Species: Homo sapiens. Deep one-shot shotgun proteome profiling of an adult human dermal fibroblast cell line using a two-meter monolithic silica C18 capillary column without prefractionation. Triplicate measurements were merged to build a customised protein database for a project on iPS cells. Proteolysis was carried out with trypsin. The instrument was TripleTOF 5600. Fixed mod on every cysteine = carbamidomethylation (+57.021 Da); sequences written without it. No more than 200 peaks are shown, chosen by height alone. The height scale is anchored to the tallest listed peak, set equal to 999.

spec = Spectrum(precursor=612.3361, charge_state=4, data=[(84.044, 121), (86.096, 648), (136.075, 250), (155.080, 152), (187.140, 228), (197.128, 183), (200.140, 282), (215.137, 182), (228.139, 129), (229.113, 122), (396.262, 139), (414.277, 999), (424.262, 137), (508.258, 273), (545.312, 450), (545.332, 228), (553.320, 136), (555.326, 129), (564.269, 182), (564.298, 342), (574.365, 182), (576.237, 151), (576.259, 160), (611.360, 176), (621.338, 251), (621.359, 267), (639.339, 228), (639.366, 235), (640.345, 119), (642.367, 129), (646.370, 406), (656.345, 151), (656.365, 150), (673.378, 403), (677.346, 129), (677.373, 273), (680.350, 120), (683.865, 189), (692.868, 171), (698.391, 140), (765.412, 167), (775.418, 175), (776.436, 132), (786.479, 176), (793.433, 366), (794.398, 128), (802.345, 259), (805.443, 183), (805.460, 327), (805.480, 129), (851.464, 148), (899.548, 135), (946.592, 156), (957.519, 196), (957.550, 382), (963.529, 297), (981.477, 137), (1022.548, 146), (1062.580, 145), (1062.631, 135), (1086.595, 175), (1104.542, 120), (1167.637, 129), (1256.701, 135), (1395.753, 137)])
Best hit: GPTVGGGLPGIGVQGLEGNLQMPGIK (90%)
Formula: C107H180N30O33S | Calculated mass: 2445.3050 Da | Error: +4.2 ppm | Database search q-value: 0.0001 | Protein: Neuroblast differentiation-associated protein AHNAK (AHNAK, Q09666) | Residues: 5473-5498 | Species: Homo sapiens | Measured neutral mass: 2445.315 Da
Peak labels: y4 (414.277), imm. L/I (86.096), y5 (545.312), y6 (673.378), b10 (793.433), b12 (963.529), b7-H2O (508.258), b8-H2O (621.338), b8 (639.339), y9 (957.519), y13-H2O++ (683.865), b10-H2O (775.418), y13++ (692.868), b2 (155.080), y6-NH3 (656.345), b13 (1062.580), y4-H2O (396.262), a3 (228.139), imm. E-H2O (84.044), b8 isotope (640.345)